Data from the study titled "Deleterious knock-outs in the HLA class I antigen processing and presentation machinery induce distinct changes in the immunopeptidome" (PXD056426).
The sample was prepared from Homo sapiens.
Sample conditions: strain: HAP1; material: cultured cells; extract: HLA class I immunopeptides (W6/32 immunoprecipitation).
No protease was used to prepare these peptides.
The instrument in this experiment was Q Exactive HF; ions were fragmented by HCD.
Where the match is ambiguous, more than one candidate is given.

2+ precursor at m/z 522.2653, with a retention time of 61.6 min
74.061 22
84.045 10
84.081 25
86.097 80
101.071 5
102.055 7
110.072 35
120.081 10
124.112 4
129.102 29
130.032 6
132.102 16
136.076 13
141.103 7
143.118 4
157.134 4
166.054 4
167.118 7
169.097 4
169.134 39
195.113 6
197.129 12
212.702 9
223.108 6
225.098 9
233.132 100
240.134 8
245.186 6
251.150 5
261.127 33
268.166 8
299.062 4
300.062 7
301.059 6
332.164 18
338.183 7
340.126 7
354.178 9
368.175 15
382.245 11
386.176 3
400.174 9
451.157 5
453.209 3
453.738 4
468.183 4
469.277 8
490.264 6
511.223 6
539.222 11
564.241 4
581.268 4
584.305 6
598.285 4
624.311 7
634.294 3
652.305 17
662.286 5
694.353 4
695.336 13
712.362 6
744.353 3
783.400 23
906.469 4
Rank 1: M(ox)LAQDSHLL (0.99)
PTMs: oxidation on M1; Calculated monoisotopic mass: 1042.5117 Da; Error: +4.1 ppm; Explained intensity: 58%; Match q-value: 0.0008; From protein: TOX high mobility group box family member 2 (TOX2, Q96NM4); Residues: 132-140; Species: Homo sapiens; Order not shown by the fragments: M1-L2
Assignments:
132.102 y1
245.186 y2
382.245 y3
469.277 y4
584.305 y5
712.362 y6
783.400 y7
261.127 b2
332.164 b3
662.286 b6
400.174 b7++
694.353 y6-H2O
695.336 y6-NH3
197.129 b2-CH4SO
268.166 b3-CH4SO
598.285 b6-CH4SO
233.132 a2
490.264 parent-CH4SO++
225.098 internal SH
251.150 internal HL
338.183 internal SHL
340.126 internal DSH
453.209 internal DSHL
468.183 internal QDSH
84.045 Q-NH3 immonium
86.097 L/I immonium
101.071 Q immonium
110.072 H immonium